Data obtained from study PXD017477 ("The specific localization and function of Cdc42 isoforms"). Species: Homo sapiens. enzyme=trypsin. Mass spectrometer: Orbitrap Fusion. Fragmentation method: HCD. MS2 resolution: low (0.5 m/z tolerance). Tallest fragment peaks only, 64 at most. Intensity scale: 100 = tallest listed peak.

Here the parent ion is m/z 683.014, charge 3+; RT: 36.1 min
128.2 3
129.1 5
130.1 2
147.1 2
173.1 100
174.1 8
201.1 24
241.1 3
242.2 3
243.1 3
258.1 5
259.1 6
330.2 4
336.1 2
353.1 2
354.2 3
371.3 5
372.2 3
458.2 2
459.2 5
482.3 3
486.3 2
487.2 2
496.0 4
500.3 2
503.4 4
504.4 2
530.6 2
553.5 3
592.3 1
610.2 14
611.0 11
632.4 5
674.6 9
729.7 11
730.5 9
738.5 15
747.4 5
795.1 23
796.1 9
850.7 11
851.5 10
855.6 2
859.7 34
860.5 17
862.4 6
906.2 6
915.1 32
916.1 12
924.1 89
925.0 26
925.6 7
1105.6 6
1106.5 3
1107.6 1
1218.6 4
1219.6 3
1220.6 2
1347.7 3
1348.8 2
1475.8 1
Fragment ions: 147.1 y(1), 503.4 y(4), 632.4 y(5), 747.4 y(6), 862.4 y(7), 496.0 y(8)^2, 1105.6 y(9), 553.5 y(9)^2, 1218.6 y(10), 610.2 y(10)^2, 1347.7 y(11), 674.6 y(11)^2, 1475.8 y(12), 738.5 y(12)^2, 795.1 y(13)^2, 859.7 y(14)^2, 924.1 y(15)^2, 201.1 b(2), 330.2 b(3), 459.2 b(4), 129.1 y(1)-H2O, 486.3 y(4)-NH3, 850.7 y(14)-H2O^2, 915.1 y(15)-H2O^2, 173.1 a(2), 729.7 y(12)-H2O^2 or y(12)-NH3^2, 504.4 y(4)+i, 1106.5 y(9)+i, 1219.6 y(10)+i, 1348.8 y(11)+i
Candidates, best first: {"SIQ(deam)EIQELDKDDESLRK": "90%"}
Modifications: deamidation on Q3
Chemical formula: C85H143N23O35
Monoisotopic mass: 2046.0117 Da
Protein: Rho GDP-dissociation inhibitor 1 (ARHGDIA, P52565)
Species: Homo sapiens
Measured neutral mass: 2046.020 Da
Stretches of unproven order: S1-I2, S14-R16